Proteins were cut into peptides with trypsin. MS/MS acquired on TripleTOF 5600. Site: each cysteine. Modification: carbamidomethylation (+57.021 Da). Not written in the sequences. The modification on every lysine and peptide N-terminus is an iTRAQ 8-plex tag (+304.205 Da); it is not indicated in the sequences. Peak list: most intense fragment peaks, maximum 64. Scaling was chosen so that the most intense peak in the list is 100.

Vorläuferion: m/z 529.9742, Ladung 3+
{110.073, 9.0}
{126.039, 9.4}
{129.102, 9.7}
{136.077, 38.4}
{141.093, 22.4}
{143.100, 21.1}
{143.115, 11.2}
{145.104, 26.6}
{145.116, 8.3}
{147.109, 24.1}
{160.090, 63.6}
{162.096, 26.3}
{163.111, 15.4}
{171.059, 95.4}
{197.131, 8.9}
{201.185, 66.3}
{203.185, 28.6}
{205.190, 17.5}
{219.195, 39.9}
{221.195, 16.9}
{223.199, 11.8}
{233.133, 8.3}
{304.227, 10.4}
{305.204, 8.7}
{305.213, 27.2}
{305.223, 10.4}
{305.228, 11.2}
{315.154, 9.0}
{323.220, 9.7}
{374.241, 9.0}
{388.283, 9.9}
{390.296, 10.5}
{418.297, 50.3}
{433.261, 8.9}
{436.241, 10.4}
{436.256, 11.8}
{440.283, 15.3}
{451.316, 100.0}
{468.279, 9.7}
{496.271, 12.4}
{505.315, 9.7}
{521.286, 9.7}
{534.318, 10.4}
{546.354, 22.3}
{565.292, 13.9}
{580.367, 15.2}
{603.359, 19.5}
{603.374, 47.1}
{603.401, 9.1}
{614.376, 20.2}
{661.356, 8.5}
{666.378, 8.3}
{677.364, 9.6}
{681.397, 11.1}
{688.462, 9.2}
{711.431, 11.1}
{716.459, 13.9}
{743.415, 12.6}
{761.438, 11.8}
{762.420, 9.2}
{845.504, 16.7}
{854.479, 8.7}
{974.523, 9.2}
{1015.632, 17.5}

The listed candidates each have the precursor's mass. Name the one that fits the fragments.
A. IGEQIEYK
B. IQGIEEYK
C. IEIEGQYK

Answer: B

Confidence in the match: 99%
Explained peaks: 136.077 is Y immonium, 305.213 is intact tag, 390.296 is a1, 418.297 is b1, 451.316 is y1, 546.354 is b2, 603.374 is b3, 614.376 is y2, 688.462 is a4, 716.459 is b4, 743.415 is y3, 845.504 is b5